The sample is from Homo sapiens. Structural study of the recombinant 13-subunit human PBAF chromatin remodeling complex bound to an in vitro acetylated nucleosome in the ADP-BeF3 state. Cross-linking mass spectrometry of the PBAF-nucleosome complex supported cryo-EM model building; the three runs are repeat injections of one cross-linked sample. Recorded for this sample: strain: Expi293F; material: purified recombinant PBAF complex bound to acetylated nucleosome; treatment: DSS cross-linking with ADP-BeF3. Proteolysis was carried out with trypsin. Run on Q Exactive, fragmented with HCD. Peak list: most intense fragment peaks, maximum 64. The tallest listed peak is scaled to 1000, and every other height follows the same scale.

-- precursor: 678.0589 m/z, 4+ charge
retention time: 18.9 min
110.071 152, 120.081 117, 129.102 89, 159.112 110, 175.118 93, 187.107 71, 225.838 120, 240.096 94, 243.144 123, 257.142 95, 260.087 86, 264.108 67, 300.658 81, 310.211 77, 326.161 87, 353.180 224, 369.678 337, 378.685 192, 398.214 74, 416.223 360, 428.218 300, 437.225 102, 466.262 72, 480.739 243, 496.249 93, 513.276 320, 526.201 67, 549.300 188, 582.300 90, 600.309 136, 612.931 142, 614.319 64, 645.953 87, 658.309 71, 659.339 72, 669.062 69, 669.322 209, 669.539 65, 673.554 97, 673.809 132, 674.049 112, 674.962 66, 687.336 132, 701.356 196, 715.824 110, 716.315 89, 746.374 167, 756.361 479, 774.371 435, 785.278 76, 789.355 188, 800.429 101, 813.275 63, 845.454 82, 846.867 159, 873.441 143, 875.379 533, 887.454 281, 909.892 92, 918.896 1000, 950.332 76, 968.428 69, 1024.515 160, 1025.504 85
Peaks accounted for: 175.118 (y1) | 614.319 (y6) | 701.356 (y7) | 800.429 (y8) | 887.454 (y9) | 1024.515 (y10) | 658.309 (y13++) | 715.824 (y14++) | 789.355 (y15++) | 846.867 (y16++) | 875.379 (y17++) | 918.896 (y18++) | 612.931 (y18+++) | 968.428 (y19++) | 645.953 (y19+++) | 674.962 (y20+++) | 416.223 (b4) | 513.276 (b5) | 257.142 (b5++) | 600.309 (b6) | 300.658 (b6++) | 687.336 (b7) | 774.371 (b8) | 873.441 (b9) | 437.225 (b9++) | 480.739 (b10++) | 909.892 (y18-H2O++) | 398.214 (b4-H2O) | 496.249 (b5-NH3) | 582.300 (b6-H2O) | 669.322 (b7-H2O) | 756.361 (b8-H2O) | 378.685 (b8-H2O++) | 428.218 (b9-H2O++) | 746.374 (a8) | 673.554 (precursor-H2O++++) | 673.809 (precursor-NH3++++) | 159.112 (int. SV-CO) | 187.107 (int. SV) | 260.087 (int. SGD) | 353.180 (int. TPGP) | 110.071 (imm H) | 120.081 (imm F)
Peptide matches:
1) RATSPSSSVSGDFDD(-h2o)GHHSVSTPGPSR - fair
2) RATSPSSSVSGDFD(-h2o)DGHHSVSTPGPSR - speculative
Same sequence; the site is what is uncertain.
Protein: Protein polybromo-1 (PBRM1, Q86U86)
Taxon: Homo sapiens
Neutral mass: 2708.206 Da